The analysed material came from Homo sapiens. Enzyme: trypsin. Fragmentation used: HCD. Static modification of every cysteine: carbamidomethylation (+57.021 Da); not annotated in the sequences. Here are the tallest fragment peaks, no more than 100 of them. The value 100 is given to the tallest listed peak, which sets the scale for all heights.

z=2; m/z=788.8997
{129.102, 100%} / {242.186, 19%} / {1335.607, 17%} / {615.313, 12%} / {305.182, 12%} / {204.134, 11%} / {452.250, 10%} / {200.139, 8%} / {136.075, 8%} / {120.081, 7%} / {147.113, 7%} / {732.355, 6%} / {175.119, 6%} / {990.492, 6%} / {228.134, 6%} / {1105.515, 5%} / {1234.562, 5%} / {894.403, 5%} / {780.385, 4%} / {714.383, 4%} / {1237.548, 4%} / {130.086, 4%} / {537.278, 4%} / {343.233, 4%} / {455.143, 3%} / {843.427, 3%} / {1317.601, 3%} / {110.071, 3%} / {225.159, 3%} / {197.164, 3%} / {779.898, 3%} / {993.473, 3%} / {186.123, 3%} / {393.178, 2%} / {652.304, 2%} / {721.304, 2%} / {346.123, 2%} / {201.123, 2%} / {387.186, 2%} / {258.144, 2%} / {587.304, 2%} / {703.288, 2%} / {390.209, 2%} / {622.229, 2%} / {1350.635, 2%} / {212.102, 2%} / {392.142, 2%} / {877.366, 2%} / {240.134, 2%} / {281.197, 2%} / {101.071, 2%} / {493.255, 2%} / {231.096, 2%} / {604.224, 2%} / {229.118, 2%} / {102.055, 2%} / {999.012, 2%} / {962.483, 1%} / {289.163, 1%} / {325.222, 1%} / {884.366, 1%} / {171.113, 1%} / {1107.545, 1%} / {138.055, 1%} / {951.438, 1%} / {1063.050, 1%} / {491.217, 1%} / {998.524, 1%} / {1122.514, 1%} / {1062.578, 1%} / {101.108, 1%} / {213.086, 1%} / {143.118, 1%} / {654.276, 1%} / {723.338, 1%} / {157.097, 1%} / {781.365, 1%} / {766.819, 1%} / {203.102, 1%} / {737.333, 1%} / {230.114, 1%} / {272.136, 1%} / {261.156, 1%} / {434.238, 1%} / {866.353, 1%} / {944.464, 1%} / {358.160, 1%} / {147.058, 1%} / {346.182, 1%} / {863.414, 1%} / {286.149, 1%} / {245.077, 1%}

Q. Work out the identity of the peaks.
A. 147.113 is y1 +K | 204.134 is y2 +G | 305.182 is y3 +T | 452.250 is y4 +F | 615.313 is y5 +Y | 714.383 is y6 +V | 843.427 is y7 +E | 990.492 is y8 +F | 1105.515 is y9 +D | 1234.562 is y10 +E | 1335.607 is y11 +T | 732.355 is y12++ +K | 242.186 is b2 +LK | 343.233 is b3 +T | 587.304 is b5 +ED | 863.414 is b7 +FE | 962.483 is b8 +V | 129.102 is y1-H2O | 130.086 is y1-NH3 | 186.123 is y2-H2O | 434.238 is y4-H2O | 1317.601 is y11-H2O | 225.159 is b2-NH3 | 325.222 is b3-H2O | 944.464 is b8-H2O | 779.898 is parent-H2O++ | 780.385 is parent-NH3++ | 201.123 is internal EV-CO | 203.102 is internal TE-CO | 213.086 is internal TE-H2O | 229.118 is internal EV | 231.096 is internal TE | 245.077 is internal ED | 346.123 is internal TED | 392.142 is internal EDF | 491.217 is internal DFEV | 101.108 is imm(K) | 102.055 is imm(E) | 120.081 is imm(F) | 136.075 is imm(Y)

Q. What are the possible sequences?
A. LKTEDFEVYFTGK, 0.99

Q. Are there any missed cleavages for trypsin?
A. 1, after K2.